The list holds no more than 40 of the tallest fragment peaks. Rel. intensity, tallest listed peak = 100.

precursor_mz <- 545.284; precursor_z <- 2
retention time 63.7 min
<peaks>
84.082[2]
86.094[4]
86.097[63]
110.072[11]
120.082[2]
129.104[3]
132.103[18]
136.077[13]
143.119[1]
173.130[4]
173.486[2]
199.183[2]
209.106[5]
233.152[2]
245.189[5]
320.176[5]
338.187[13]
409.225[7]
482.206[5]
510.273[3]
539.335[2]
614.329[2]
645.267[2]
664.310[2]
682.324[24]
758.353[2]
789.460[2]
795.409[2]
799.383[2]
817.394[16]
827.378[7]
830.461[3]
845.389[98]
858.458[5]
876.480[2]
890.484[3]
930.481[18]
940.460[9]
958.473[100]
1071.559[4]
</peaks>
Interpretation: SLHATGDYLL, probability 0.99
Chemical formula: C49H76N12O16 | Monoisotopic mass: 1088.5502 Da | Explained intensity: 89% | Cleavages seen: 6 of 9 | Protein's organism: Homo sapiens | Neutral mass: 1088.553 Da
Peak annotations:
m/z 86.10: L/I immonium
m/z 110.07: H immonium
m/z 132.10: y1
m/z 136.08: Y immonium
m/z 173.13: a2
m/z 209.11: internal-HA
m/z 245.19: y2
m/z 320.18: b3-H2O
m/z 338.19: b3
m/z 409.23: b4
m/z 510.27: b5
m/z 664.31: b7-H2O
m/z 682.32: b7
m/z 817.39: a8
m/z 827.38: b8-H2O
m/z 845.39: b8
m/z 930.48: a9
m/z 940.46: b9-H2O
m/z 958.47: b9

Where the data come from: Sample from Homo sapiens. Sample conditions: run type: fraction series; strain: SK-N-MC expressing HLA-A*02:01; material: cells; health: Ewing sarcoma; treatment: untreated; extract: HLA class I peptides (bb7.2 immunoprecipitation); fraction: 3. The workflow contained no protease digestion step. Note that the instrument was Orbitrap Fusion.